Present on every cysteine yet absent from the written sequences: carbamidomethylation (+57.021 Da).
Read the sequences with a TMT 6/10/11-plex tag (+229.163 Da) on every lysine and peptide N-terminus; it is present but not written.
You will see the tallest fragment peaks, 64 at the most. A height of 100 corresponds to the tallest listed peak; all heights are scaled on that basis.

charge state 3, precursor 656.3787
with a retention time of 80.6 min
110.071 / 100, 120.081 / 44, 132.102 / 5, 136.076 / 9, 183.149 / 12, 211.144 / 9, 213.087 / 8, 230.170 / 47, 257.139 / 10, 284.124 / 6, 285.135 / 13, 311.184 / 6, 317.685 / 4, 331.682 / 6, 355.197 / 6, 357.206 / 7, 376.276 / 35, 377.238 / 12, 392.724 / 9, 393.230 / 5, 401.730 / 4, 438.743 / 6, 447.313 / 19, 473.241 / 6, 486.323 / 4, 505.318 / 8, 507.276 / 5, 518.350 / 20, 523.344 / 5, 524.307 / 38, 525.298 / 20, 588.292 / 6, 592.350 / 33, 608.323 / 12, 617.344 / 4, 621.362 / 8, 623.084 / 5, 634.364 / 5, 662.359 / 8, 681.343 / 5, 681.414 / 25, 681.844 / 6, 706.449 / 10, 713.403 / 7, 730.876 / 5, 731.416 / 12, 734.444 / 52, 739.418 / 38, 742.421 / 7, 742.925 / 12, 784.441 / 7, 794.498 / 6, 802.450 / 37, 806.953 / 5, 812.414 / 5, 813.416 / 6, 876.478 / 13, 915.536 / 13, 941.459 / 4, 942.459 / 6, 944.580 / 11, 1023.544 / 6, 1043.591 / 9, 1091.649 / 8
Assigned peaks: 376.276: y1 +K, 505.318: y2 +E, 592.350: y3 +S, 739.418: y4 +F, 876.478: y5 +H, 438.743: y5^2, 1023.544: y6 +F, 617.344: y8^2 +PI, 377.238: b1 +F, 524.307: b2 +F, 621.362: b3 +P, 734.444: b4 +I, 944.580: b6 +PI, 1091.649: b7 +F, 713.403: y10-18^2, 706.449: a4, 183.149: internal PI-28, 211.144: internal PI, 257.139: internal FH-28, 285.135: internal FH, 110.071: imm. H, 120.081: imm. F, 230.170: intact tag
Assignment: FFPIPIFHFSEK (confidence 99%)
Precursor error: +1.0 ppm; Share of listed intensity explained: 59%; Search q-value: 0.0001; Taxon: Mus musculus; Order not fixed by the main ion series: P5-I6

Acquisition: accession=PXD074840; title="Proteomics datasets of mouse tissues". Sample: Mus musculus. Experimental condition: strain: C57BL/6N; sex: male and female mixed in TMT set. Proteins were cut into peptides with trypsin. These are HCD spectra acquired on Orbitrap Exploris 240.